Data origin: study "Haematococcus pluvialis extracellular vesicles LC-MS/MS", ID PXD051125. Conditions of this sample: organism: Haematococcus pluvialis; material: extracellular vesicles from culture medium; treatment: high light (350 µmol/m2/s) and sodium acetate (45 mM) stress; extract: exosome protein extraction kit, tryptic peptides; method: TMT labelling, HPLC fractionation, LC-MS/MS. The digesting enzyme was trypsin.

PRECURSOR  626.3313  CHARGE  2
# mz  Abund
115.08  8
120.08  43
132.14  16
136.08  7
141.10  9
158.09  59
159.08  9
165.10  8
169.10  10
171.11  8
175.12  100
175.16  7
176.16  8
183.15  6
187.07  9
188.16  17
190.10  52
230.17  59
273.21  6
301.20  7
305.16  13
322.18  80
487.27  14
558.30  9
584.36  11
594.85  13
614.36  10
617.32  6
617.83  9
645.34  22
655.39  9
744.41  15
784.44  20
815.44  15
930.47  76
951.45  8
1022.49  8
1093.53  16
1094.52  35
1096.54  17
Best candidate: (tmt)-AGEASVADFR [firm]
Theoretical neutral mass: 1250.6458 Da; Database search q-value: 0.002; Source protein: 60S ribosomal protein L13 (HaLaN_16038, A0A699Z908); Protein positions: 35-44; Order not fixed by the main ion series: G2-E3
Fragment ions: y1 = 175.12, y2 = 322.18, y9 = 951.45, b1 = 301.20, b3 = 487.27, b4 = 558.30, b5 = 645.34, b6 = 744.41, b7 = 815.44, b8 = 930.47, y1-17 = 158.09, y2-17 = 305.16, a1 = 273.21, parent-18^2+ = 617.32, int VA = 171.11, int GE = 187.07, imm(F) = 120.08, whole tag = 230.17